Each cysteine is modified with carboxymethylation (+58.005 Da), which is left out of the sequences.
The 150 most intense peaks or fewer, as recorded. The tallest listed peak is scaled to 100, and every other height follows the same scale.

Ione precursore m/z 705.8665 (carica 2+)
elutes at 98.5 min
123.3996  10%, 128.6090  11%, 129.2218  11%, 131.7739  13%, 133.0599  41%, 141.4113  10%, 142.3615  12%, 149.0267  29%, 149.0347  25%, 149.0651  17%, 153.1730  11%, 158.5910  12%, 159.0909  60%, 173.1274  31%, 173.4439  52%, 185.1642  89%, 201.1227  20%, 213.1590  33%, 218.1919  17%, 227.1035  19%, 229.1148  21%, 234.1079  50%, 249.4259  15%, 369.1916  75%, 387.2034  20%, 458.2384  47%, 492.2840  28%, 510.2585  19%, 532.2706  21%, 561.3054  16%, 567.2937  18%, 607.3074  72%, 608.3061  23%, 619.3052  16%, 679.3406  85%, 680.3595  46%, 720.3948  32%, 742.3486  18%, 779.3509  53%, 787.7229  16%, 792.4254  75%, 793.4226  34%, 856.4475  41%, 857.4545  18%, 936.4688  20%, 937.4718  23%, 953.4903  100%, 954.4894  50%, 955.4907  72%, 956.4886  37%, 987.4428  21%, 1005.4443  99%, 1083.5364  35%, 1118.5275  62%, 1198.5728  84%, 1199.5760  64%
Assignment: VLDQYIFELS(+27.99)R
Est. probability: 0.85
Other candidates: something unlisted 0.15
Precursor mass error: -0.4 ppm; Share of listed intensity explained: 33%; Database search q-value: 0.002; Observed mass: 1409.718 Da; Residues whose order the peaks leave open: V1-L2, E8-R11
Peaks accounted for:
| m/z | ion |
|---|---|
| 185.1642 | a2+ |
| 679.3406 | y5+ |
| 1198.5728 | y9+ |
| 792.4254 | y6+ |
| 955.4907 | y7+ |
| 1199.5760 | y9+ iso1 |
| 956.4886 | y7+ iso1 |
| 1083.5364 | y8+ |
| 793.4226 | y6+ iso1 |
| 213.1590 | b2+ |
| 937.4718 | y7-H2O+ |
| 532.2706 | y4+ |
| 619.3052 | b5+ |

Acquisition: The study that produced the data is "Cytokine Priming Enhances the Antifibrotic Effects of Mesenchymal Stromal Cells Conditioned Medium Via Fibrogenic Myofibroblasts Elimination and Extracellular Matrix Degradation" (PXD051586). The sample originates from Homo sapiens. Sample details: strain: adipose-derived mesenchymal stromal cells; material: conditioned medium; treatment: none (resting); extract: proteins retained on 3 kDa filter. Proteins were digested with trypsin. Spectra were acquired on Orbitrap Fusion.